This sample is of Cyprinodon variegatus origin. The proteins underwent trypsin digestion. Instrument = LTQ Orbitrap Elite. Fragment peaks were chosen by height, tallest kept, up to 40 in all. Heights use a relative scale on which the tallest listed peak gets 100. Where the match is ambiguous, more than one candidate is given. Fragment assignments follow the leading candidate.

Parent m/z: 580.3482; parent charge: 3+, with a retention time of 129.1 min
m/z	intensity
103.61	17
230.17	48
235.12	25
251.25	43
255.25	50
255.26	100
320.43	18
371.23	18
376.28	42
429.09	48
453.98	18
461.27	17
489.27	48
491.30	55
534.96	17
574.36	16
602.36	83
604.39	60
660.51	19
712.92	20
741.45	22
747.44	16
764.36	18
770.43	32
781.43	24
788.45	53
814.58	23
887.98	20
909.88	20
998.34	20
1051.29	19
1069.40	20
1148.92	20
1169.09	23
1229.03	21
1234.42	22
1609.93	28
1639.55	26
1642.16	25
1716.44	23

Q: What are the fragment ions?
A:
376.28	y1 +K(tmt)
491.30	y2 +D
604.39	y3 +L
741.45	y4 +H
371.23	y4(2+)
489.27	b3 +(tmt)-MGA
602.36	b4 +L
788.45	b6 +VS
461.27	a3
574.36	a4
230.17	tag ion

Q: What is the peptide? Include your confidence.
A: (tmt)-MGALVSLPHLDK(tmt)
Match probability: 99%

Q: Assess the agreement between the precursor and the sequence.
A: Error +0.6 ppm vs. calculated m/z 580.3478.

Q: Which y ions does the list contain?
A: y1, y2, y3 and y4.